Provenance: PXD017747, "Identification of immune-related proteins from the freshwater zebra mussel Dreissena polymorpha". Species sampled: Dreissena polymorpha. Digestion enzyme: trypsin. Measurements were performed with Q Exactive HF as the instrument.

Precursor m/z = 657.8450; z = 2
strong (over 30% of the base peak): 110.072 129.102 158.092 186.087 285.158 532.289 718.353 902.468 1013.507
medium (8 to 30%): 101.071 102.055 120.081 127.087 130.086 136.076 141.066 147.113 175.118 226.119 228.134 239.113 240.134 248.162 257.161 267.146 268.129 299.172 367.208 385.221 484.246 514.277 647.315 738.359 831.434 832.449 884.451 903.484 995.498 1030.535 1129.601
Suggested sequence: NAVQAIADFHTK [0.99]
Modified residues: none
Precursor mass error: +2.0 ppm
Intensity explained: 82%
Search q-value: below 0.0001
Source protein: Chromo domain-containing protein (DPMN_174104, A0A9D4IIA1)
Location: 61-72
Precursor neutral mass: 1313.675 Da
Ion assignments: [(147.11, "y1 +K"), (248.16, "y2 +T"), (385.22, "y3 +H"), (532.29, "y4 +F"), (647.32, "y5 +D"), (718.35, "y6 +A"), (831.43, "y7 +I"), (902.47, "y8 +A"), (1030.54, "y9 +Q"), (1129.60, "y10 +V"), (186.09, "b2 +NA"), (285.16, "b3 +V"), (484.25, "b5 +QA"), (129.10, "y1-H2O"), (130.09, "y1-NH3"), (367.21, "y3-H2O"), (514.28, "y4-H2O"), (884.45, "y8-H2O"), (1013.51, "y9-NH3"), (267.15, "b3-H2O"), (268.13, "b3-NH3"), (158.09, "a2"), (257.16, "a3"), (228.13, "internal-VQ"), (239.11, "internal-HT"), (299.17, "internal-AVQ"), (101.07, "immonium Q"), (110.07, "immonium H"), (120.08, "immonium F")]